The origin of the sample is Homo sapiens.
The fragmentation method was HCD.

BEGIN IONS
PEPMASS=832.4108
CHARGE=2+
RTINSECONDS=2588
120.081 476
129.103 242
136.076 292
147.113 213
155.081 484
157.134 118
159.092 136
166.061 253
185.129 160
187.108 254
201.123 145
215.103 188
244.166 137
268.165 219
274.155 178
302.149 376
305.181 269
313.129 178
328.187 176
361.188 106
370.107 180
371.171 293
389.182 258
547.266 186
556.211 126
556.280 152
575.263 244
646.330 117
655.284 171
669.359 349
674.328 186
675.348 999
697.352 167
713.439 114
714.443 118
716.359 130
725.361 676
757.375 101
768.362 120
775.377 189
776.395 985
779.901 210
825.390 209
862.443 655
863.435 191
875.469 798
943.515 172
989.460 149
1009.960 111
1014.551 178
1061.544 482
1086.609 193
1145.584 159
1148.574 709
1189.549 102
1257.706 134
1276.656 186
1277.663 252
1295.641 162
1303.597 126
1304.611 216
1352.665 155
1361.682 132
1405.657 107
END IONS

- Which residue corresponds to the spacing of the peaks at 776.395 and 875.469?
  Gap: 99.074 | Match: valine (V) | Residue mass: 99.068

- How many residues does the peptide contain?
  A total of 15 residues.

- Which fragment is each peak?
  y1 +K = 147.11 | y3 +SA = 305.18 | y6 +PC[Carbamidomethyl]I = 675.35 | y7 +T = 776.40 | y8 +V = 875.47 | y9 +W = 1061.54 | y10 +S = 1148.57 | y11 +F = 1295.64 | y12 +G = 1352.67 | y13^2 +P = 725.36 | b2 +DV = 215.10 | y1-H2O = 129.10 | y2-NH3 = 201.12 | y13-H2O^2 = 716.36 | a2 = 187.11 | int PG = 155.08 | int PGF = 302.15 | int PC[Carbamidomethyl]I = 371.17 | int PGFS = 389.18 | int PGFSW = 575.26 | int PGFSWV = 674.33 | Imm-F = 120.08 | Imm-W = 159.09

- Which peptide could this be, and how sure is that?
  1. DVPGFSWVTPC[Carbamidomethyl]ISAK (0.99)

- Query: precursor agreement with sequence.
  We calculate m/z 832.4111, so the error is -0.3 ppm.

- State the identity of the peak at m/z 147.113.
  m/z 147.113 is assigned as y1, that is, the last residue (K), charge 1+.

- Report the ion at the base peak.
  That peak, m/z 675.348, is y6: the last 6 residues (PCISAK), charge 1+.

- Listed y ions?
  y1, y3, y6, y7, y8, y9, y10, y11, y12 and y13.